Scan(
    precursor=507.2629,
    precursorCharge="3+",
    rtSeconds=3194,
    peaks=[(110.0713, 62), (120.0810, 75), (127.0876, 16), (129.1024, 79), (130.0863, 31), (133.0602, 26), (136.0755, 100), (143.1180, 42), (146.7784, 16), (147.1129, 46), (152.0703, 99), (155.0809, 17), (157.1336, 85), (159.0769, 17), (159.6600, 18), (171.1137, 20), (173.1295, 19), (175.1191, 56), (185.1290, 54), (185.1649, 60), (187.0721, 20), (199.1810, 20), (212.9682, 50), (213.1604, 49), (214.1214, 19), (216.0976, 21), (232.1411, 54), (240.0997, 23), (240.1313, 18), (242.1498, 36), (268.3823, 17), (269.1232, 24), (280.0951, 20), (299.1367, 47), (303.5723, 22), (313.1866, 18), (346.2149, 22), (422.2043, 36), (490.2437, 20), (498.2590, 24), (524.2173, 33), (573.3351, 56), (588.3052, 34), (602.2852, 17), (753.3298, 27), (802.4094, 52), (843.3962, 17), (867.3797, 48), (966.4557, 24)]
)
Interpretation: ALAGLQVNYDEAQK
Match confidence: 0.99
Chemical formula: C66H106N18O23
Monoisotopic mass: 1518.7678 Da
Explained intensity: 30%
Bonds covered: 6 of 13
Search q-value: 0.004
Protein's organism: Bos taurus
Measured neutral mass: 1518.767 Da
Order not fixed by the main ion series: A1-L2, A3-G4, L5-Q6, N8-E11, A12-Q13
Ions assigned:
136.0755,Y immonium
157.1336,a2
129.1024,y1-H2O
185.1290,b2
867.3797,y7
147.1129,y1
242.1498,internal LAG
130.0863,y1-NH3
966.4557,y8
346.2149,y3
313.1866,b4

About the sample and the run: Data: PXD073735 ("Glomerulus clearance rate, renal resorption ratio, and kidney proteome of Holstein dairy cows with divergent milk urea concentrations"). Organism(s): Bos taurus. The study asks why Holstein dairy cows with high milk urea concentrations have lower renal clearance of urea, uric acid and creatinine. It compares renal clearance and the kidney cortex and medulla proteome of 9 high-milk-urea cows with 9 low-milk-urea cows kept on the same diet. Experimental condition: strain: German Holstein; material: kidney cortex and medulla; medium: total mixed ration, 15% crude protein. Protein cleavage by trypsin. Run on Q Exactive HF.